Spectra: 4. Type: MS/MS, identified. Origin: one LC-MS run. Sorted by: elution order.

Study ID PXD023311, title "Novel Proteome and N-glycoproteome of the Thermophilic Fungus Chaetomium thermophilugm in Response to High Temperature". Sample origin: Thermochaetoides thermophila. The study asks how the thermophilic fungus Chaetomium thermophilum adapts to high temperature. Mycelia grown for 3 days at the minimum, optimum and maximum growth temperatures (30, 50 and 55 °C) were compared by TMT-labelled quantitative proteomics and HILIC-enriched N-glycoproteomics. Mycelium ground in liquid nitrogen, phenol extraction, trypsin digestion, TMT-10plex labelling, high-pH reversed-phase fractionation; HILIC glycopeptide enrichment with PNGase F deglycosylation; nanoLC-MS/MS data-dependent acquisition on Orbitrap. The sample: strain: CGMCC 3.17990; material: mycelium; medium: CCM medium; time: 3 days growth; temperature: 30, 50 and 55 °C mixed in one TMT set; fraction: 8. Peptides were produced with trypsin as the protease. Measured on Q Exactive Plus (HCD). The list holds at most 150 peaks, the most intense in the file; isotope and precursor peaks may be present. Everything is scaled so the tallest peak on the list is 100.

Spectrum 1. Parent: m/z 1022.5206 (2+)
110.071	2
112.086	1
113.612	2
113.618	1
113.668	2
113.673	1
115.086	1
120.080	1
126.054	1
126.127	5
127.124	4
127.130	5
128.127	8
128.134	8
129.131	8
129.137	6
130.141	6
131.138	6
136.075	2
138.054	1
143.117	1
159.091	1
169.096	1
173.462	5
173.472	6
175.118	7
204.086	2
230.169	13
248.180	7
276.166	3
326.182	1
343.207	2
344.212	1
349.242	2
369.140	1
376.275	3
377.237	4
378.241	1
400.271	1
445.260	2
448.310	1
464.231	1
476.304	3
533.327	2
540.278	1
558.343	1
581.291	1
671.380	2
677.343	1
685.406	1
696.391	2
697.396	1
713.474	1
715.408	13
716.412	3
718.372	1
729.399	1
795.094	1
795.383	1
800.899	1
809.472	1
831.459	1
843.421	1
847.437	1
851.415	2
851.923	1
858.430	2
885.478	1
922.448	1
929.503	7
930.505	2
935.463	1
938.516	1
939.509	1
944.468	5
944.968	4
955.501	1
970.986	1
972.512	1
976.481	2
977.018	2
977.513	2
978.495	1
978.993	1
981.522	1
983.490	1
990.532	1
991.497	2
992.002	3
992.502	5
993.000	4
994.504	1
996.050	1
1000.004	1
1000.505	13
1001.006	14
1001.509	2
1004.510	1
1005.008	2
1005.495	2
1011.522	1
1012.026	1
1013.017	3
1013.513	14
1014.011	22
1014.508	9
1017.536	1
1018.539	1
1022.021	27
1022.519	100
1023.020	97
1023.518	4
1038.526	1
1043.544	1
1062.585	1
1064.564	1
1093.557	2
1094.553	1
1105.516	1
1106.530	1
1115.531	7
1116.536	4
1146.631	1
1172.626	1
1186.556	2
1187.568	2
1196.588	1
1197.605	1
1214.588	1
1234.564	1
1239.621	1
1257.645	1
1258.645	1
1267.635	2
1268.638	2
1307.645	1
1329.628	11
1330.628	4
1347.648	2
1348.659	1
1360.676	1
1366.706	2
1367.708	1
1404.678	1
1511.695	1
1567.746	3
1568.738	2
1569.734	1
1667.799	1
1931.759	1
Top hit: [TMT6plex]-FVGYLEEEAVHTYTR isolated at M+1
P(correct): 99%
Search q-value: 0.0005
Taxon: Chaetomium thermophilum
Ion assignments: 110.071 (immonium H), 112.086 (immonium R-17), 120.080 (immonium F), 126.127 (reporter), 127.124 (reporter), 127.130 (reporter), 128.127 (reporter), 128.134 (reporter), 129.131 (reporter), 129.137 (reporter), 130.141 (reporter), 131.138 (reporter), 136.075 (immonium Y), 175.118 (y1), 230.169 (tag ion), 276.166 (y2), 349.242 (a1), 377.237 (b1), 378.241 (b1+i), 448.310 (a2), 476.304 (b2), 533.327 (b3), 540.278 (y4), 696.391 (b4), 697.396 (b4+i), 809.472 (b5), 847.437 (y7), 938.516 (b6), 976.481 (y8), 1013.017 (p-18(2+)), 1013.513 (p-17(2+)), 1014.011 (p-17(2+)+i), 1014.508 (p-17(2+)+2i), 1022.021 (p(2+)), 1022.519 (p(2+)+i), 1023.020 (p(2+)+2i), 1023.518 (p(2+)+3i), 1105.516 (y9), 1234.564 (y10), 1267.635 (b9), 1268.638 (b9+i), 1329.628 (y11-18), 1330.628 (y11-18+i), 1347.648 (y11), 1348.659 (y11+i), 1366.706 (b10), 1367.708 (b10+i), 1567.746 (y13), 1568.738 (y13+i), 1569.734 (y13+2i)

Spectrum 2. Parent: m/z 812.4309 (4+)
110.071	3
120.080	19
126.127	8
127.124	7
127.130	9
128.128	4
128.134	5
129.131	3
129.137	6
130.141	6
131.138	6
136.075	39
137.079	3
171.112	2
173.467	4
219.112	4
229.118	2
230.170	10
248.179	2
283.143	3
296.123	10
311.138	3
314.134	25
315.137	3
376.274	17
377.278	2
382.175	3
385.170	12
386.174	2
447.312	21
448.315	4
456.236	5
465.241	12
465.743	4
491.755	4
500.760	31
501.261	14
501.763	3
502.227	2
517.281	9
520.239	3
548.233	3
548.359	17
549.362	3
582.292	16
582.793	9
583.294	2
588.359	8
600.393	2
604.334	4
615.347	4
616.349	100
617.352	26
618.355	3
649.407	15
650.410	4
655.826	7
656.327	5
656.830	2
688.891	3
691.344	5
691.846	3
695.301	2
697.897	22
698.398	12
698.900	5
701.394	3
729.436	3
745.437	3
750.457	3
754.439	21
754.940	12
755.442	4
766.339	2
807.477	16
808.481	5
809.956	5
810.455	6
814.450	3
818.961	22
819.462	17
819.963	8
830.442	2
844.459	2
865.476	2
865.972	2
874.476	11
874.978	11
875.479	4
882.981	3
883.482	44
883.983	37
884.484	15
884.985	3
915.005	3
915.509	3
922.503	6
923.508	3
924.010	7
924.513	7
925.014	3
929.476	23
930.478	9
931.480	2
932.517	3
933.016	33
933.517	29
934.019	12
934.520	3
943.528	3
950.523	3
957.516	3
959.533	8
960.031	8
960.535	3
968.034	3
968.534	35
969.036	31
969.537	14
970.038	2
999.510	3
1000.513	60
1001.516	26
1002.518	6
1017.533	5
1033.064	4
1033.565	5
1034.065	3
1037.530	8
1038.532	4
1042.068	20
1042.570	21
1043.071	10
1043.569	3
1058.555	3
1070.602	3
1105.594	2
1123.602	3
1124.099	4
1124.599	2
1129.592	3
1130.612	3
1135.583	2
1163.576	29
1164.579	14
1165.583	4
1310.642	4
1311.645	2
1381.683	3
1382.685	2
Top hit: [TMT6plex]-ETGVPTDAYFAVEEIK[TMT6plex]DDGTTTAK[TMT6plex] isolated at M+1
P(correct): 99%
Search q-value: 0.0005
Taxon: Chaetomium thermophilum
Ion assignments: 120.080 (immonium F), 126.127 (reporter), 127.124 (reporter), 127.130 (reporter), 128.128 (reporter), 128.134 (reporter), 129.131 (reporter), 129.137 (reporter), 130.141 (reporter), 131.138 (reporter), 136.075 (immonium Y), 137.079 (immonium Y+i), 171.112 (int. AV), 219.112 (int. FA), 229.118 (int. VE), 230.170 (tag ion), 283.143 (int. YF-28), 296.123 (int. PTD-18), 311.138 (int. YF), 314.134 (int. PTD), 315.137 (int. PTD+i), 376.274 (y1), 377.278 (y1+i), 382.175 (int. AYF), 385.170 (int. PTDA), 386.174 (int. PTDA+i), 447.312 (y2), 448.315 (y2+i), 517.281 (b3), 548.233 (int. PTDAY), 548.359 (y3), 549.362 (y3+i), 600.393 (int. EIK[TMT6plex]), 616.349 (b4), 617.352 (b4+i), 618.355 (b4+2i), 649.407 (y4), 650.410 (y4+i), 688.891 (y9-18(2+)), 695.301 (int. PTDAYF), 697.897 (y9(2+)), 698.398 (y9(2+)+i), 698.900 (y9(2+)+2i), 729.436 (int. EEIK[TMT6plex]), 745.437 (y10-18(2+)), 750.457 (y5), 754.439 (y10(2+)), 754.940 (y10(2+)+i), 755.442 (y10(2+)+2i), 807.477 (y6), 808.481 (y6+i), 809.956 (y11-18(2+)), 810.455 (y11-18(2+)+i), 814.450 (b6), 818.961 (y11(2+)), 819.462 (y11(2+)+i), 819.963 (y11(2+)+2i), 874.476 (y12-18(2+)), 874.978 (y12-18(2+)+i), 875.479 (y12-18(2+)+2i), 883.482 (y12(2+)), 883.983 (y12(2+)+i), 884.484 (y12(2+)+2i), 884.985 (y12(2+)+3i), 922.503 (y7), 923.508 (y7+i), 924.010 (y13-18(2+)), 924.513 (y13-18(2+)+i), 925.014 (y13-18(2+)+2i), 929.476 (b7), 930.478 (b7+i), 931.480 (b7+2i), 933.016 (y13(2+)), 933.517 (y13(2+)+i), 934.019 (y13(2+)+2i), 934.520 (y13(2+)+3i), 959.533 (y14-18(2+)), 960.031 (y14-18(2+)+i), 960.535 (y14-18(2+)+2i), 968.534 (y14(2+)), 969.036 (y14(2+)+i), 969.537 (y14(2+)+2i), 970.038 (y14(2+)+3i), 1000.513 (b8), 1001.516 (b8+i), 1002.518 (b8+2i), 1033.064 (y15-18(2+)), 1033.565 (y15-18(2+)+i), 1034.065 (y15-18(2+)+2i), 1037.530 (y8), 1038.532 (y8+i), 1042.068 (y15(2+)), 1042.570 (y15(2+)+i), 1043.071 (y15(2+)+2i), 1043.569 (y15(2+)+3i), 1123.602 (y16(2+)), 1124.099 (y16(2+)+i), 1124.599 (y16(2+)+2i), 1135.583 (a9), 1163.576 (b9), 1164.579 (b9+i), 1165.583 (b9+2i), 1310.642 (b10), 1311.645 (b10+i), 1381.683 (b11), 1382.685 (b11+i)

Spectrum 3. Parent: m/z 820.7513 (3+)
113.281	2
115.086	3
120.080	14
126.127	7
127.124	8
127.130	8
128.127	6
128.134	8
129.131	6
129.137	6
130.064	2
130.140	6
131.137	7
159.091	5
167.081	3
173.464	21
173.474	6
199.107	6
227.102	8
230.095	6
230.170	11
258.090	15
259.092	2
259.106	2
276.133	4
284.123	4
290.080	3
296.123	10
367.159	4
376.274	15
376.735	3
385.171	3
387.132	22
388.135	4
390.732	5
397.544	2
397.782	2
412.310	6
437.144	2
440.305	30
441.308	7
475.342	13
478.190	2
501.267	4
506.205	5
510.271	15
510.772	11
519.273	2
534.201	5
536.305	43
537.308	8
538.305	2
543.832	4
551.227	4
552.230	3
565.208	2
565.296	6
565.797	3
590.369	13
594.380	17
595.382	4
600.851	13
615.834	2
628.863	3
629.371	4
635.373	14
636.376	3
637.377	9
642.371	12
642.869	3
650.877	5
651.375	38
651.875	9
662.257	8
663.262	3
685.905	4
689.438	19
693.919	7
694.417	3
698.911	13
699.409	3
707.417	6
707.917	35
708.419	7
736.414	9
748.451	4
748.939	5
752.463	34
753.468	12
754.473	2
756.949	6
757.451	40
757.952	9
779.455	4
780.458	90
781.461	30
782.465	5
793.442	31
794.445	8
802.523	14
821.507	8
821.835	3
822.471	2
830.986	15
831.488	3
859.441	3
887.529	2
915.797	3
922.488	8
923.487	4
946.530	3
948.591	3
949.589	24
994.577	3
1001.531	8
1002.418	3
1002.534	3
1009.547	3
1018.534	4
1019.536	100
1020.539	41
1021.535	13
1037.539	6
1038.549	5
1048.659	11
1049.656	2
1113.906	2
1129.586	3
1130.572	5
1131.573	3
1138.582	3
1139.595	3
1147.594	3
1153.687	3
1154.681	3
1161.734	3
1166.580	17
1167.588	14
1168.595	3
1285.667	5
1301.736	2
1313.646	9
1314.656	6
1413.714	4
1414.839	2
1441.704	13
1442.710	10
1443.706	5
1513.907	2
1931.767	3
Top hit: [TMT6plex]-PLPGWPC[Carbamidomethyl]EFQPEGTVC[Carbamidomethyl]K[TMT6plex]
P(correct): 99%
Precursor error: -2.5 ppm
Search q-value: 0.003
Taxon: Chaetomium thermophilum
Ion assignments: 120.080 (immonium F), 126.127 (reporter), 127.124 (reporter), 127.130 (reporter), 128.127 (reporter), 128.134 (reporter), 129.131 (reporter), 129.137 (reporter), 130.140 (reporter), 131.137 (reporter), 159.091 (immonium W), 199.107 (int. PE-28), 227.102 (int. PE), 230.095 (int. PC[Carbamidomethyl]-28), 230.170 (tag ion), 258.090 (int. PC[Carbamidomethyl]), 259.092 (int. PC[Carbamidomethyl]+i), 276.133 (int. FQ), 284.123 (int. PEG), 290.080 (int. C[Carbamidomethyl]E), 376.274 (y1), 385.171 (int. PEGT), 387.132 (int. PC[Carbamidomethyl]E), 388.135 (int. PC[Carbamidomethyl]E+i), 412.310 (a2), 437.144 (int. C[Carbamidomethyl]EF), 440.305 (b2), 441.308 (b2+i), 501.267 (y7-18(2+)), 510.271 (y7(2+)), 510.772 (y7(2+)+i), 519.273 (y2-17), 534.201 (int. PC[Carbamidomethyl]EF), 536.305 (y2), 537.308 (y2+i), 565.208 (int. C[Carbamidomethyl]EFQ), 565.296 (y8-18(2+)), 565.797 (y8-18(2+)+i), 594.380 (b4), 595.382 (b4+i), 635.373 (y3), 636.376 (y3+i), 662.257 (int. PC[Carbamidomethyl]EFQ), 663.262 (int. PC[Carbamidomethyl]EFQ+i), 736.414 (y4), 752.463 (a5), 753.468 (a5+i), 754.473 (a5+2i), 780.458 (b5), 781.461 (b5+i), 782.465 (b5+2i), 793.442 (y5), 794.445 (y5+i), 922.488 (y6), 923.487 (y6+i), 1001.531 (y7-18), 1002.534 (y7-18+i), 1009.547 (a7), 1019.536 (y7), 1020.539 (y7+i), 1021.535 (y7+2i), 1037.539 (b7), 1038.549 (b7+i), 1129.586 (y8-18), 1130.572 (y8-17), 1131.573 (y8-17+i), 1138.582 (a8), 1139.595 (a8+i), 1147.594 (y8), 1166.580 (b8), 1167.588 (b8+i), 1168.595 (b8+2i), 1313.646 (b9), 1314.656 (b9+i), 1413.714 (a10), 1441.704 (b10), 1442.710 (b10+i), 1443.706 (b10+2i)

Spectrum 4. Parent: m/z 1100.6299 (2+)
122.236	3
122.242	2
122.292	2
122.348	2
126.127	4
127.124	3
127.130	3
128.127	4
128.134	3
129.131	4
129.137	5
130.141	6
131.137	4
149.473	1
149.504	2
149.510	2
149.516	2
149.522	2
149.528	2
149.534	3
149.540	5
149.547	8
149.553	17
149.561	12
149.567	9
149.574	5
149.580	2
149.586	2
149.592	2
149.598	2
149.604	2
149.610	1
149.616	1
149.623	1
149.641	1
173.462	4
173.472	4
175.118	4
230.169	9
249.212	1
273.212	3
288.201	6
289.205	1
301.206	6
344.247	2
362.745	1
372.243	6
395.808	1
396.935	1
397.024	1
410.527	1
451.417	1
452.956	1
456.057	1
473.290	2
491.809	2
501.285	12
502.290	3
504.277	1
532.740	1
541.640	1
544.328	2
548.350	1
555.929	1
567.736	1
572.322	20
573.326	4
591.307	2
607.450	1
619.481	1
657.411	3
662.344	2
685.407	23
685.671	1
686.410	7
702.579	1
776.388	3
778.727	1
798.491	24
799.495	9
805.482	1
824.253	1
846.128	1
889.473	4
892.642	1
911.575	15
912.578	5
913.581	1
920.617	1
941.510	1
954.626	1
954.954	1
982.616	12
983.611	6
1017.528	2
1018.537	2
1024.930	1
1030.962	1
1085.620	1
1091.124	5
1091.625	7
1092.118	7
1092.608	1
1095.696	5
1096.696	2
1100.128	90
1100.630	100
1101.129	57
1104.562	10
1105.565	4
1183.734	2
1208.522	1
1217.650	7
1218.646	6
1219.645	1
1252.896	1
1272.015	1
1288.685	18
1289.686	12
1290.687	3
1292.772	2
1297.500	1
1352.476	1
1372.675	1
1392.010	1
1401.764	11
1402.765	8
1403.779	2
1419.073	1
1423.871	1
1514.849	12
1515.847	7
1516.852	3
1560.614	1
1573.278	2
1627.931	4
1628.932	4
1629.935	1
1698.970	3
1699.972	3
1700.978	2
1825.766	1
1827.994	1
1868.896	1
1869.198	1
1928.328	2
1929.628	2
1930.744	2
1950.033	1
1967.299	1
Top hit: [TMT6plex]-AAEAILIALSQLNASSEIR isolated at M+1
P(correct): 99%
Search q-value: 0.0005
Taxon: Chaetomium thermophilum
Ion assignments: 126.127 (reporter), 127.124 (reporter), 127.130 (reporter), 128.127 (reporter), 128.134 (reporter), 129.131 (reporter), 129.137 (reporter), 130.141 (reporter), 131.137 (reporter), 175.118 (y1), 230.169 (tag ion), 273.212 (a1), 288.201 (y2), 289.205 (y2+i), 301.206 (b1), 344.247 (a2), 372.243 (b2), 473.290 (a3), 501.285 (b3), 502.290 (b3+i), 504.277 (y4), 544.328 (a4), 572.322 (b4), 573.326 (b4+i), 591.307 (y5), 657.411 (a5), 662.344 (y6), 685.407 (b5), 686.410 (b5+i), 776.388 (y7), 798.491 (b6), 799.495 (b6+i), 889.473 (y8), 911.575 (b7), 912.578 (b7+i), 913.581 (b7+2i), 941.510 (y18-17(2+)), 982.616 (b8), 983.611 (b8+i), 1017.528 (y9), 1018.537 (y9+i), 1091.124 (p-18(2+)), 1091.625 (p-18(2+)+i), 1092.118 (p-18(2+)+2i), 1095.696 (b9), 1096.696 (b9+i), 1100.128 (p(2+)), 1100.630 (p(2+)+i), 1101.129 (p(2+)+2i), 1104.562 (y10), 1105.565 (y10+i), 1217.650 (y11), 1218.646 (y11+i), 1219.645 (y11+2i), 1288.685 (y12), 1289.686 (y12+i), 1290.687 (y12+2i), 1292.772 (b11-18), 1401.764 (y13), 1402.765 (y13+i), 1403.779 (y13+2i), 1423.871 (b12), 1514.849 (y14), 1515.847 (y14+i), 1516.852 (y14+2i), 1627.931 (y15), 1628.932 (y15+i), 1629.935 (y15+2i), 1698.970 (y16), 1699.972 (y16+i), 1700.978 (y16+2i), 1827.994 (y17)